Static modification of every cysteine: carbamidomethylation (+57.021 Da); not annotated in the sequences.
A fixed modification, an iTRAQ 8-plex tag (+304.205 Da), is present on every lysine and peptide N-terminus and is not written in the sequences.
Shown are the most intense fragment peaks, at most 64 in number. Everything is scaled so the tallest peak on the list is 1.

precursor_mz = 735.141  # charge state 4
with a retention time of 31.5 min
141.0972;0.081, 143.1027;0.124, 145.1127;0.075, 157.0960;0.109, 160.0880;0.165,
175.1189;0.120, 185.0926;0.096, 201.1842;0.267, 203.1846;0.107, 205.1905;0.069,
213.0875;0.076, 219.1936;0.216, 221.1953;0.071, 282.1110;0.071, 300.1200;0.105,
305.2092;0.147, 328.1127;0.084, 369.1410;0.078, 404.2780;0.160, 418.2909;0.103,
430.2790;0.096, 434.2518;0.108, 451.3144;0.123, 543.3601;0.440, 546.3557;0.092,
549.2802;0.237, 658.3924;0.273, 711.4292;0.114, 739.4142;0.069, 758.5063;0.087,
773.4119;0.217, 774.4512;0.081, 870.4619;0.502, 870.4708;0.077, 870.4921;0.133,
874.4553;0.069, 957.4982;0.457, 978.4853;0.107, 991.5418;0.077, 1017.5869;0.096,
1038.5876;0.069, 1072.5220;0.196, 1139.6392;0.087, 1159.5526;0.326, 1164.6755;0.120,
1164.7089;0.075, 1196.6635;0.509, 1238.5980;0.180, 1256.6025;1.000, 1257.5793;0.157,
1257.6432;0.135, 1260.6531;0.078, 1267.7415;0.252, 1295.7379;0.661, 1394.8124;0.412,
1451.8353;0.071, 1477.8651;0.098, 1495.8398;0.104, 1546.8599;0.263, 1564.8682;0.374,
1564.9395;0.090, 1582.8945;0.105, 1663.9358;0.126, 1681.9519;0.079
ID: EDKGTGVVTSVPSDSPDDLAALR
Estimated probability: 99%
PTMs: only the fixed ones
Elemental formula: C111[13C]14H209N33[15N]2O45
Monoisotopic mass: 2936.5552 Da
Bond coverage: 19 of 22
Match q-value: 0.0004
From protein: Leucine--tRNA ligase, cytoplasmic (Lars1, Q8BMJ2)
Position in protein: 384-406
Precursor neutral mass: 2936.535 Da
Order not fixed by the main ion series: K3-G4, A20-L22
Fragment ions:
y12 1256.6025
b7 1295.7379
b6 1196.6635
y9 957.4982
y5 543.3601
b8 1394.8124
b10-H2O 1564.8682
y11 1159.5526
y6 658.3924
a7 1267.7415
b2 549.2802
y7 773.4119
y10 1072.5220
y12-H2O 1238.5980
cleaved tag 305.2092
b11-H2O 1663.9358
y1 175.1189
internal-GV 157.0960
b1 434.2518
b10 1582.8945
internal-PSD 300.1200
b9 1495.8398
b9-H2O 1477.8651
internal-PS 185.0926
y4 430.2790
b5 1139.6392
internal-PDD 328.1127
b11 1681.9519
y8 870.4708
internal-PD 213.0875
b9-H2O++ 739.4142
b4 1038.5876

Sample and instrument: Taxonomy: Mus musculus. The digestion used trypsin. What were the spectra measured on? TripleTOF 5600.